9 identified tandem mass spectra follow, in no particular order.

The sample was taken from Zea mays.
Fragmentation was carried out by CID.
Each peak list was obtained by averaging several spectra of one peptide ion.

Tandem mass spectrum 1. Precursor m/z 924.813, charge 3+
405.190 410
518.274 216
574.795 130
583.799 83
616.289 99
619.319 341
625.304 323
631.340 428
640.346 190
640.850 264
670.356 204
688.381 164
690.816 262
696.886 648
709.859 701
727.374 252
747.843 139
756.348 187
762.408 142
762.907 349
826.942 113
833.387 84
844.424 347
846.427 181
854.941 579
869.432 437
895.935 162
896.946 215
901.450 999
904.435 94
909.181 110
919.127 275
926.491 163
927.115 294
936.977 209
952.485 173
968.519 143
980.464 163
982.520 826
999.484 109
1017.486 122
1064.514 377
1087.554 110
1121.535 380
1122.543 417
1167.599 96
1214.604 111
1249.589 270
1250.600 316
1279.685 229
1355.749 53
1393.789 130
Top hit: VGGLSGGGGGGLLPSLLMQGYGPQTIEEK
ID confidence: 90%
Theoretical neutral mass: 2771.4164 Da
Fragment assignments: 405.190 -> y3, 518.274 -> y4, 619.319 -> y5, 844.424 -> y7, 901.450 -> y8, 1064.514 -> y9, 1121.535 -> y10, 1249.589 -> y11, 625.304 -> y11^2, 690.816 -> y12^2, 895.935 -> y16^2, 952.485 -> y17^2, 756.348 -> b11, 869.432 -> b12, 982.520 -> b13, 1279.685 -> b16, 616.289 -> y11-H2O^2, 1214.604 -> y25-H2O^2, 919.127 -> prec-NH3^3, 670.356 -> internal-PSLLMQ, 1122.543 -> y10 isotope, 1250.600 -> y11 isotope

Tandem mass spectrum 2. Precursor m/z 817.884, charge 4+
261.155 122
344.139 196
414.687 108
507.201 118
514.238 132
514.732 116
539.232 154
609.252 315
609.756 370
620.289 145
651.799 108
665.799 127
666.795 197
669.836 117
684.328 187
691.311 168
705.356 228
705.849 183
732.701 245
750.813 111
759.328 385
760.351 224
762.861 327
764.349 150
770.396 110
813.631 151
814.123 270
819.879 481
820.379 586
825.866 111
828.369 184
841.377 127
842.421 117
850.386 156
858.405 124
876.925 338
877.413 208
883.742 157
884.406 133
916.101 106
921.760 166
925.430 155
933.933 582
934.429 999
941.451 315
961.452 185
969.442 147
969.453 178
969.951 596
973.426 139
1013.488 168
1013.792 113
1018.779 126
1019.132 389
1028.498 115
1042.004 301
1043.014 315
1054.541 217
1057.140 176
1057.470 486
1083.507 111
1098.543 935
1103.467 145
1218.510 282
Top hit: VDEYITHNMNLADIN[Deamidated]DAFHLLHEGGC[Carbamidomethyl]LR
ID confidence: 85%
Runners-up: VDEYITHNMN[Deamidated]LADINDAFHLLHEGGC[Carbamidomethyl]LR (10%)
These differ only in where the modification sits.
Theoretical neutral mass: 3267.5077 Da
Fragment assignments for the first candidate: 691.311 -> y6, 828.369 -> y7, 414.687 -> y7^2, 941.451 -> y8, 1054.541 -> y9, 669.836 -> y11^2, 705.356 -> y12^2, 762.861 -> y13^2, 820.379 -> y14^2, 876.925 -> y15^2, 934.429 -> y16^2, 969.951 -> y17^2, 1083.507 -> y19^2, 883.742 -> y23^3, 1018.779 -> y26^3, 764.349 -> y26^4, 1057.140 -> y27^3, 344.139 -> b3, 507.201 -> b4, 620.289 -> b5, 858.405 -> b7, 1103.467 -> b9, 609.252 -> b10^2, 665.799 -> b11^2, 925.430 -> y16-H2O^2, 961.452 -> y17-NH3^2, 813.631 -> prec-NH3^4, 609.756 -> b10^2 isotope, 705.849 -> y12^2 isotope, 877.413 -> y15^2 isotope, 1057.470 -> y27^3 isotope

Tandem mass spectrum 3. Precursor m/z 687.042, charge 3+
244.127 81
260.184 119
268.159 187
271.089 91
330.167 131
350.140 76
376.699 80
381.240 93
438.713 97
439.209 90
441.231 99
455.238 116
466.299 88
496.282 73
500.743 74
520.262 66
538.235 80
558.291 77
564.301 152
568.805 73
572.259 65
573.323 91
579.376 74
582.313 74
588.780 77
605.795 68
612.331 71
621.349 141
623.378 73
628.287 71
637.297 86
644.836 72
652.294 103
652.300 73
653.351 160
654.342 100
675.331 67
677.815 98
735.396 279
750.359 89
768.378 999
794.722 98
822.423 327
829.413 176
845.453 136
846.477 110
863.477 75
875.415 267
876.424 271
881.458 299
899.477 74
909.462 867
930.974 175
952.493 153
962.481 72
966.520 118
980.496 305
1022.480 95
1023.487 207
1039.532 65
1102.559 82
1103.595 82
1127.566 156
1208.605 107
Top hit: VVPGLIGGSADLASSNM[Oxidation]TLLK
ID confidence: 99%
Theoretical neutral mass: 2058.1031 Da
Fragment assignments: 621.349 -> y5, 735.396 -> y6, 822.423 -> y7, 909.462 -> y8, 455.238 -> y8^2, 980.496 -> y9, 1208.605 -> y11, 930.974 -> y19^2, 466.299 -> b5, 579.376 -> b6, 966.520 -> b11, 962.481 -> y9-H2O, 675.331 -> y13-NH3^2, 845.453 -> y17-NH3^2, 268.159 -> internal-PGL, 381.240 -> internal-PGLI

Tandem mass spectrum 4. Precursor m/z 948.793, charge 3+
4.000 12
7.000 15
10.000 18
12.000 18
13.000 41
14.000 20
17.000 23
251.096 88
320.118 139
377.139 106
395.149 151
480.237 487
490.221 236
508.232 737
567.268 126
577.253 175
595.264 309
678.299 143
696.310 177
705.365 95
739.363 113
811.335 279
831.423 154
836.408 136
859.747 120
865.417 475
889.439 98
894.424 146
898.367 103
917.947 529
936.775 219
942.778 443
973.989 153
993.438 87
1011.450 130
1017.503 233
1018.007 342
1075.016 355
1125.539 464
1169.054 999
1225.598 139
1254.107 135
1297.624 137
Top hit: YSSGLSTDSLGDALALAQHHDAVTGTEK
ID confidence: 90%
Theoretical neutral mass: 2843.3573 Da
Fragment assignments: 705.365 -> y7, 739.363 -> y14^2, 831.423 -> y16^2, 973.989 -> y19^2, 1017.503 -> y20^2, 1075.016 -> y21^2, 1125.539 -> y22^2, 1169.054 -> y23^2, 1225.598 -> y24^2, 1254.107 -> y25^2, 836.408 -> y25^3, 1297.624 -> y26^2, 865.417 -> y26^3, 894.424 -> y27^3, 251.096 -> b2, 395.149 -> b4, 508.232 -> b5, 595.264 -> b6, 696.310 -> b7, 811.335 -> b8, 898.367 -> b9, 1011.450 -> b10, 320.118 -> b3-H2O, 377.139 -> b4-H2O, 490.221 -> b5-H2O, 577.253 -> b6-H2O, 678.299 -> b7-H2O, 993.438 -> b10-H2O, 480.237 -> a5, 567.268 -> a6, 942.778 -> prec-H2O^3, 1018.007 -> y20^2 isotope

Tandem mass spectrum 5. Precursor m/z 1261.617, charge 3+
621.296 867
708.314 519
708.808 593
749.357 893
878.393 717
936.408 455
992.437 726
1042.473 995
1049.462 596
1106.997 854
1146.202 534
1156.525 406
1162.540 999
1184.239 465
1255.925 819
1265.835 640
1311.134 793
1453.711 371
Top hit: YALIC[Carbamidomethyl]QENGLVPIVEPEILTDGGHDIGTC[Carbamidomethyl]AAATER
ID confidence: 90%
Theoretical neutral mass: 3781.8291 Da
Fragment assignments: 936.408 -> y9, 708.314 -> y14^2, 1042.473 -> y20^2, 1106.997 -> y21^2, 1156.525 -> y22^2, 1311.134 -> y25^2, 621.296 -> b5, 749.357 -> b6, 878.393 -> b7, 992.437 -> b8, 1049.462 -> b9, 1162.540 -> b10, 1453.711 -> b13-H2O, 1255.925 -> prec-NH3^3, 708.808 -> y14^2 isotope

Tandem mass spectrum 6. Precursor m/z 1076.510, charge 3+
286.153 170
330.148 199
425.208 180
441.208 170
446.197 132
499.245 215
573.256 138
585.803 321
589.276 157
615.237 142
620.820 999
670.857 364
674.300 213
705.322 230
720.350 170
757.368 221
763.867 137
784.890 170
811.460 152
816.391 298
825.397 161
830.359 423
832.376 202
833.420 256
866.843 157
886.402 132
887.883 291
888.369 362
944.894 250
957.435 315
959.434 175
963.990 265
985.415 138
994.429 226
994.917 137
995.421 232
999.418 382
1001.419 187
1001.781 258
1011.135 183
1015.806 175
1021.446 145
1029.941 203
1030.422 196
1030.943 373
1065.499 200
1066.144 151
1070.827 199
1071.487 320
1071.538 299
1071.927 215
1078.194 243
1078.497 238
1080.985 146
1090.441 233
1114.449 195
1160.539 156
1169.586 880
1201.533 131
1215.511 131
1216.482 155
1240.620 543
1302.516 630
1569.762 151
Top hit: VALQSDDVELVAVNDPFISTDYMTYM[Oxidation]FK
ID confidence: 85%
Theoretical neutral mass: 3226.5090 Da
Fragment assignments: 441.208 -> y3, 705.322 -> y5, 999.418 -> y7, 1114.449 -> y8, 1302.516 -> y10, 830.359 -> y13^2, 887.883 -> y14^2, 944.894 -> y15^2, 994.429 -> y16^2, 1029.941 -> y17^2, 957.435 -> b9, 1169.586 -> b11, 1240.620 -> b12, 985.415 -> y16-H2O^2, 1021.446 -> y17-NH3^2, 1070.827 -> prec-NH3^3, 994.917 -> y16^2 isotope, 995.421 -> y16^2 2nd isotope

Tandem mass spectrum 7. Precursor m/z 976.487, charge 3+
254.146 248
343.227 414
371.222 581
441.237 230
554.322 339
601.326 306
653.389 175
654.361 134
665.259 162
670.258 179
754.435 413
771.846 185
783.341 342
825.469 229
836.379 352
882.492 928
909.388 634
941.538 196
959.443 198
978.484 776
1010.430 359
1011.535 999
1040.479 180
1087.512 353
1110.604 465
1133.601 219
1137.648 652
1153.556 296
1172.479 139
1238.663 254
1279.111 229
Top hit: VTAVPANEEEIC[Carbamidomethyl]GATFQVEGATVLTALH
ID confidence: 90%
Theoretical neutral mass: 2926.4382 Da
Fragment assignments: 441.237 -> y4, 554.322 -> y5, 653.389 -> y6, 754.435 -> y7, 825.469 -> y8, 882.492 -> y9, 1011.535 -> y10, 1110.604 -> y11, 1238.663 -> y12, 1279.111 -> y24^2, 371.222 -> b4, 1040.479 -> b10, 1153.556 -> b11, 254.146 -> b3-H2O, 343.227 -> a4, 670.258 -> internal-PANEEE

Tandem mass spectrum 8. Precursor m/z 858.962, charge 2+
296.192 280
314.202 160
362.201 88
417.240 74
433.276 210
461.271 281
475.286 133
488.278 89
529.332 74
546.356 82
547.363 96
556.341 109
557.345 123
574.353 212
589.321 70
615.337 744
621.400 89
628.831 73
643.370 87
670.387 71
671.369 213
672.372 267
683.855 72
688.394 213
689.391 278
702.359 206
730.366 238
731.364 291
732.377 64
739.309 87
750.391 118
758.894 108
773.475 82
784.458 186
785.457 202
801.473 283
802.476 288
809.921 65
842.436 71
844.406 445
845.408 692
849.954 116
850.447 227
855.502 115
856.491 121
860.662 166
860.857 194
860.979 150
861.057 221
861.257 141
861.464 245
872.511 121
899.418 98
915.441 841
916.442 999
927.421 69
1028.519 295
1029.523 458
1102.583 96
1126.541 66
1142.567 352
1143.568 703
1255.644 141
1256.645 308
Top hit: VTLFLNLAN[Deamidated]DPTIER
ID confidence: 98%
Theoretical neutral mass: 1715.9094 Da
Fragment assignments: 417.240 -> y3, 615.337 -> y5, 730.366 -> y6, 845.408 -> y7, 916.442 -> y8, 1029.523 -> y9, 1143.568 -> y10, 1256.645 -> y11, 628.831 -> y11^2, 702.359 -> y12^2, 758.894 -> y13^2, 314.202 -> b3, 461.271 -> b4, 574.353 -> b5, 688.394 -> b6, 801.473 -> b7, 872.511 -> b8, 1102.583 -> b10, 899.418 -> y8-NH3, 1126.541 -> y10-NH3, 750.391 -> y13-NH3^2, 296.192 -> b3-H2O, 556.341 -> b5-H2O, 670.387 -> b6-H2O, 671.369 -> b6-NH3, 784.458 -> b7-NH3, 855.502 -> b8-NH3, 433.276 -> a4, 546.356 -> a5, 773.475 -> a7, 849.954 -> prec-H2O^2, 850.447 -> prec-NH3^2, 362.201 -> internal-TLF, 475.286 -> internal-TLFL, 488.278 -> internal-LFLN, 802.476 -> b7 isotope, 856.491 -> b8-NH3 isotope

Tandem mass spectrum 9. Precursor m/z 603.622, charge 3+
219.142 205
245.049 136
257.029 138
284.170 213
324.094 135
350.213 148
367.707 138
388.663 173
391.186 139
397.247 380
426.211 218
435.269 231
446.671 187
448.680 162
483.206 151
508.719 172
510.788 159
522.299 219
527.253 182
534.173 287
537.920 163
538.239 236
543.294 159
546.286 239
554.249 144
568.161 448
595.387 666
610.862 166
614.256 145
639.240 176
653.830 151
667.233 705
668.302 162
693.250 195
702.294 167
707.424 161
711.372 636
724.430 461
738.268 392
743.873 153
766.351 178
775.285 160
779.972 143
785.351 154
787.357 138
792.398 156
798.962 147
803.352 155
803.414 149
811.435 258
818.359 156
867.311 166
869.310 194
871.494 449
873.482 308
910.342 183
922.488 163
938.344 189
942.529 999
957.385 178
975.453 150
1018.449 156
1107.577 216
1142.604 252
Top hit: YC[Carbamidomethyl]EDVAEAFEVVLHK
ID confidence: 99%
Theoretical neutral mass: 1807.8451 Da
Fragment assignments: 284.170 -> y2, 397.247 -> y3, 595.387 -> y5, 724.430 -> y6, 871.494 -> y7, 942.529 -> y8, 1142.604 -> y10, 324.094 -> b2, 568.161 -> b4, 667.233 -> b5, 738.268 -> b6, 867.311 -> b7, 938.344 -> b8, 639.240 -> a5, 910.342 -> a8, 350.213 -> internal-VLH